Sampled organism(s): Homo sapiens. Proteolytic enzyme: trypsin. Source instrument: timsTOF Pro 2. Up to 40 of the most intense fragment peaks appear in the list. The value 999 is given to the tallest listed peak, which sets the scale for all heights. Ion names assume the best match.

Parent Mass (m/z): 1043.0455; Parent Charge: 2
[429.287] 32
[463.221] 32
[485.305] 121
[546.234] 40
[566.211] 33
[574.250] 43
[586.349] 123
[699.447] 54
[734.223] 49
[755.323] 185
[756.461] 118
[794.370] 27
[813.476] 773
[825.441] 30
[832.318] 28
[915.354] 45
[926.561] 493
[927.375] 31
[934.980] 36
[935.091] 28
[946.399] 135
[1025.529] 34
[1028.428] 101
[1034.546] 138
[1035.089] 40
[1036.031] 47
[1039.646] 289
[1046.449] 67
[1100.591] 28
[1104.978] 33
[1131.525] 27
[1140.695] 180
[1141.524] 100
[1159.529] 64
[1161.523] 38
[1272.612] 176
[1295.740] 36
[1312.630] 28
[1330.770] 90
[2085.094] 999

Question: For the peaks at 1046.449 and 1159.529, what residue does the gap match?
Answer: The interval measures 113.080 and matches leucine or isoleucine (L/I), residue mass 113.084.

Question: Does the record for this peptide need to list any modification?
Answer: Yes. To be listed: oxidation to kynurenine on W7.

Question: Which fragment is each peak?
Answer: {"485.305": "y5", "586.349": "y6", "699.447": "y7", "756.461": "y8", "813.476": "y9", "926.561": "y10", "1039.646": "y11", "1140.695": "y12", "1330.770": "y13", "463.221": "b4", "755.323": "b6", "1046.449": "b8", "1159.529": "b9", "1272.612": "b10", "574.250": "b5-H2O", "927.375": "b7-H2O", "1028.428": "b8-H2O", "1141.524": "b9-H2O", "1034.546": "parent-NH3^2+", "2085.094": "parent"}

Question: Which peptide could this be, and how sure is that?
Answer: ISFDEYW[Trp->Kynurenin]TLIGGITGPIAK 90%

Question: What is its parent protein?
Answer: Protein S100-A16 (S100A16, Q96FQ6), residues 74 to 92.

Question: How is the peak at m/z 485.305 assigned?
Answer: The peak at m/z 485.305 belongs to y5, i.e. the last 5 residues (GPIAK), charge 1+.

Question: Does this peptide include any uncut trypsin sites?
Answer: No.

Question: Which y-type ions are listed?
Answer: y5, y6, y7, y8, y9, y10, y11, y12 and y13.